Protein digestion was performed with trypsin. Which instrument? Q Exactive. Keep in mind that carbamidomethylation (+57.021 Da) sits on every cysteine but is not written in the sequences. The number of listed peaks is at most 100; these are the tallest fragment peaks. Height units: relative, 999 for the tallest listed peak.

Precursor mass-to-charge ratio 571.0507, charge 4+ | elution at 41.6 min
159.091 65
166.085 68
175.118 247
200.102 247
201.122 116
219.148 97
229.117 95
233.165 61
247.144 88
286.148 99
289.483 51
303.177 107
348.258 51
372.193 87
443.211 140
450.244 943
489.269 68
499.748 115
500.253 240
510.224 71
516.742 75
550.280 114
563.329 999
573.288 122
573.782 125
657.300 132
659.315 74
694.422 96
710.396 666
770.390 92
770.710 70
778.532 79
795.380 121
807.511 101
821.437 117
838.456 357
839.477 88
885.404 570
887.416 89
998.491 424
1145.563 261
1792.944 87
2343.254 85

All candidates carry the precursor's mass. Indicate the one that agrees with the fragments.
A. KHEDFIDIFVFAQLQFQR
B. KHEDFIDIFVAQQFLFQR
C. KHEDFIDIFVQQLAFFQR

B, that is, KHEDFIDIFVAQQFLFQR.

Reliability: secure, 99%
Explained peaks:
175.118 y1
303.177 y2
450.244 y3
563.329 y4
710.396 y5
838.456 y6
510.224 b4
657.300 b5
770.390 b6
885.404 b7
443.211 b7^2
998.491 b8
499.748 b8^2
1145.563 b9
573.288 b9^2
286.148 y2-NH3
821.437 y6-NH3
200.102 int(AQ)
201.122 int(ID-CO)
219.148 int(FV-CO)
229.117 int(ID)
247.144 int(FV)
489.269 int(FIDI)